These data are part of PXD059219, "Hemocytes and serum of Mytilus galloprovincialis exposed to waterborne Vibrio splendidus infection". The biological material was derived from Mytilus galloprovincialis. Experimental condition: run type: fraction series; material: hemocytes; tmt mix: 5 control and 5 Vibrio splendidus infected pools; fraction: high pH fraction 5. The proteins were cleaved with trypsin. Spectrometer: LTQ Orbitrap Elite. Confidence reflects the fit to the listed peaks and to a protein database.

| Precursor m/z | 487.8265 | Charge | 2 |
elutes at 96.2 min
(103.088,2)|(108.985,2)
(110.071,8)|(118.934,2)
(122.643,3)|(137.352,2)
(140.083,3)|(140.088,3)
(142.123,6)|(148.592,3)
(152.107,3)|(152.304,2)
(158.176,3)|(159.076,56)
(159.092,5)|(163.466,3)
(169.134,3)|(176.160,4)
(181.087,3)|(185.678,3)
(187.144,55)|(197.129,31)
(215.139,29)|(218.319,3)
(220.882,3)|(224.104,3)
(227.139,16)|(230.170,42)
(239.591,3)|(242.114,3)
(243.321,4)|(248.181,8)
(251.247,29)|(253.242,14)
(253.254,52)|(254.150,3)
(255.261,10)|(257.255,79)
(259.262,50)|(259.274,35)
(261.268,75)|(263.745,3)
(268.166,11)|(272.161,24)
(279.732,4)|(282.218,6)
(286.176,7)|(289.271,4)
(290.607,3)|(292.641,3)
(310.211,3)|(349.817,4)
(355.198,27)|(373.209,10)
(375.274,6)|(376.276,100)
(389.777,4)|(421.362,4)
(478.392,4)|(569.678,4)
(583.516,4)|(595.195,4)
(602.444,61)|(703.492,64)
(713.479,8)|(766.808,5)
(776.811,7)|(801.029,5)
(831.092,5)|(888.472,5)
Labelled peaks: 376.276: y(1) +K[TMT6plex], 602.444: y(3) +IL, 703.492: y(4) +T, 159.076: b(2) +SA, 272.161: b(3) +L, 373.209: b(4) +T, 254.150: b(3)-H2O, 355.198: b(4)-H2O, 268.166: int(ALT-H2O), 286.176: int(ALT), 230.170: cleaved tag
Shortlist:
* SALTILK[TMT6plex] | 80%
* anything else | 20%
Precursor neutral mass: 973.638 Da